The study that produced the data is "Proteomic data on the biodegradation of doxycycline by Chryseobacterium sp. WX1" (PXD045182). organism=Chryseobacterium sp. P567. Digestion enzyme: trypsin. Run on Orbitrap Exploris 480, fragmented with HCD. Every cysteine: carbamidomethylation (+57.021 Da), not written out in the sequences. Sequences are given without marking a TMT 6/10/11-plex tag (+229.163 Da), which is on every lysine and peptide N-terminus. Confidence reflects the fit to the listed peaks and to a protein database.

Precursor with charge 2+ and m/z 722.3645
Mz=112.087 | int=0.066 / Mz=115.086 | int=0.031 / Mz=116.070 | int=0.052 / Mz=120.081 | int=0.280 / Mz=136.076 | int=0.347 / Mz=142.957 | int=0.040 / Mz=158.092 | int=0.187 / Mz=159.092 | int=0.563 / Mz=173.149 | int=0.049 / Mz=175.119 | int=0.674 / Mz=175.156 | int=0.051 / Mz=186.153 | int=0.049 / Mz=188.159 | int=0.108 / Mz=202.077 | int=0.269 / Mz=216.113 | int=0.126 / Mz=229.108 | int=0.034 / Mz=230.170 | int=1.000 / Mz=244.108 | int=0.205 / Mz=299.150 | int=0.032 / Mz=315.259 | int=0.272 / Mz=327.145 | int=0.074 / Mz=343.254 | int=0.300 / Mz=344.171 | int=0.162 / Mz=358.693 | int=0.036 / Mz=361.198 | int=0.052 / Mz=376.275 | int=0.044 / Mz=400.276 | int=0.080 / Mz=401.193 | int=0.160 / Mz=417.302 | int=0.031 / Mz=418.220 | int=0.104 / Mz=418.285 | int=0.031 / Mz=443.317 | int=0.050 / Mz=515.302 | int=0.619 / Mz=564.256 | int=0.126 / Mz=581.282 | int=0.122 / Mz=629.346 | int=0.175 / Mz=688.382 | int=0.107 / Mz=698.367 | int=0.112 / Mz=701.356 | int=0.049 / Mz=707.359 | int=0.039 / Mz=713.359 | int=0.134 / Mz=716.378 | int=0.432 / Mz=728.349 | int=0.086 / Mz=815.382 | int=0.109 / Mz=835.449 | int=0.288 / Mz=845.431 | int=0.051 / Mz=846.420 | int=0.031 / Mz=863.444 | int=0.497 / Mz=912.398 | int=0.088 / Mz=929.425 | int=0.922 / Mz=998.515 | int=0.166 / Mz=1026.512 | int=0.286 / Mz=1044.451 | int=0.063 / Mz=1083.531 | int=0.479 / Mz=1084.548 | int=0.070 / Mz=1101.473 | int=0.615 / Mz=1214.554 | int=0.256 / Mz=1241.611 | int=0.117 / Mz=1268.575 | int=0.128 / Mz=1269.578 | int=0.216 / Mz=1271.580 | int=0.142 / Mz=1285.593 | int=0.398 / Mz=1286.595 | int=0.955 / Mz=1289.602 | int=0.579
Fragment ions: 175.119 = y1 +R, 361.198 = y2 +W, 418.220 = y3 +G, 581.282 = y4 +Y, 728.349 = y5 +F, 815.382 = y6 +S, 929.425 = y7 +N, 1044.451 = y8 +D, 1101.473 = y9 +G, 343.254 = b1 +L, 400.276 = b2 +G, 515.302 = b3 +D, 629.346 = b4 +N, 716.378 = b5 +S, 863.444 = b6 +F, 1026.512 = b7 +Y, 1083.531 = b8 +G, 158.092 = y1-NH3, 344.171 = y2-NH3, 401.193 = y3-NH3, 564.256 = y4-NH3, 912.398 = y7-NH3, 698.367 = b5-H2O, 845.431 = b6-H2O, 846.420 = b6-NH3, 315.259 = a1, 688.382 = a5, 835.449 = a6, 998.515 = a7, 713.359 = precursor-H2O++, 216.113 = int(GW-CO), 244.108 = int(GW), 112.087 = imm. R-NH3, 120.081 = imm. F, 136.076 = imm. Y, 159.092 = imm. W, 230.170 = cleaved tag
Candidate sequences:
  LGDNSFYGWR (99%)
Modified residues: only the fixed ones | Monoisotopic mass: 1442.7146 Da | Mass error: -0.1 ppm | Intensity explained: 72% | Bonds covered: 9 of 9 | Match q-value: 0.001 | Stretches of unproven order: none